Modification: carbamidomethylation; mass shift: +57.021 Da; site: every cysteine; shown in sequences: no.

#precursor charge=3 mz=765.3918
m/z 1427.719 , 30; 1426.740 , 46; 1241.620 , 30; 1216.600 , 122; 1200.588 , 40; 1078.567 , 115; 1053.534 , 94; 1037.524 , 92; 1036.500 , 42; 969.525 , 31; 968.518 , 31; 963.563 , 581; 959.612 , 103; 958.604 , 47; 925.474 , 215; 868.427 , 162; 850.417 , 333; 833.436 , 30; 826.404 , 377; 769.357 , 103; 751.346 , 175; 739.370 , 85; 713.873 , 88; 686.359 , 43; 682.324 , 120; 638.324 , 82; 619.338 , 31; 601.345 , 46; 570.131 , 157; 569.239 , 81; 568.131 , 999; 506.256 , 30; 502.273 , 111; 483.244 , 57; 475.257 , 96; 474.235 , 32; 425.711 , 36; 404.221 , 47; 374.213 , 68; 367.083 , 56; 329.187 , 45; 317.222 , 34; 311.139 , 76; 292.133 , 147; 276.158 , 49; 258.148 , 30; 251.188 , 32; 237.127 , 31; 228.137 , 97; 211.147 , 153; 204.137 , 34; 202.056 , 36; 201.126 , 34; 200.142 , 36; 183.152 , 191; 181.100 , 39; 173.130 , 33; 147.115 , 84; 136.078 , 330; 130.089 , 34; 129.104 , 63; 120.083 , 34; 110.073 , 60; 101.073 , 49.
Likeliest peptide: DSHTGALSVPIYQVSTYAQEK
Conf.: 0.99
Mods: none; Formula: C101H156N26O35; Calculated monoisotopic mass: 2293.1226 Da; Cleavages seen: 15 of 20; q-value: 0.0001; From protein: Cystathionine beta-lyase (RAK27_14275, A0AAW9K6J7); Protein's organism: Carnobacterium maltaromaticum; Observed mass: 2293.154 Da
Fragment ions: imm. Q 101.07, imm. H 110.07, y_1-18 129.10, y_1-17 130.09, imm. Y 136.08, y_1 147.12, internal LS-28 173.13, internal PI-28 183.15, internal QV-28 200.14, internal LS 201.13, internal PI 211.15, internal QV 228.14, y_2-18 258.15, y_2 276.16, internal YQ 292.13, internal GALS 329.19, internal PIY 374.21, y_3 404.22, b_9-18^2 425.71, b_10-18^2 474.24, y_4 475.26, b_10^2 483.24, internal PIYQ 502.27, b_6 569.24, internal PIYQV 601.35, y_5 638.32, b_7 682.32, y_12^2 713.87, y_6 739.37, b_8-18 751.35, b_8 769.36, y_7 826.40, b_9-18 850.42, b_9 868.43, y_8 925.47, y_9-17 1036.50, y_9 1053.53, b_11 1078.57, y_10 1216.60, y_12 1426.74

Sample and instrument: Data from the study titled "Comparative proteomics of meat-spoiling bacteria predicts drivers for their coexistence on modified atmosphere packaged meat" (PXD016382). Sample details: material: bacterial cells; medium: meat simulation medium; time: exponential growth phase. For digestion, trypsin was used. Instrument: Q Exactive HF-X, HCD.